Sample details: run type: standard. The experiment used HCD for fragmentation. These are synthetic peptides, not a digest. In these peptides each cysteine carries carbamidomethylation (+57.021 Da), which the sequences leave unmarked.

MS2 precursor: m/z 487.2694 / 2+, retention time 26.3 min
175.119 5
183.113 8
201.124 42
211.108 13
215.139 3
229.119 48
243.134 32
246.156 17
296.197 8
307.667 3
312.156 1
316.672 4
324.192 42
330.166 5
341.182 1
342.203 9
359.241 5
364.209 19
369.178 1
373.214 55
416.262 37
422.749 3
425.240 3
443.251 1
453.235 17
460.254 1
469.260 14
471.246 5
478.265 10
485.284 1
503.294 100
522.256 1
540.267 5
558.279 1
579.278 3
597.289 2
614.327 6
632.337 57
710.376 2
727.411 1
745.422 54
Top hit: EVLESGLAR [confident]
Modified residues: none
Error: +0.2 ppm
Intensity explained: 94%
What each peak is:
y5: 503.294
y6: 632.337
y7++: 373.214
y7: 745.422
b2: 229.119
b3-H2O: 324.192
a2: 201.124
y4: 416.262
LE internal: 243.134
y7-H2O++: 364.209
b4-H2O: 453.235
y2: 246.156
b2-H2O: 211.108
p-H2O++: 478.265
b3: 342.203
y6-H2O: 614.327
b5-H2O: 540.267
y1: 175.119
y3: 359.241
b4: 471.246
LES internal: 330.166
y6++: 316.672
LE-CO internal: 215.139
y8++: 422.749
y6-H2O++: 307.667
b6-H2O: 597.289
b7-H2O: 710.376
b5: 558.279
y5-H2O: 485.284
LES-H2O internal: 312.156
y7-H2O: 727.411
a4: 443.251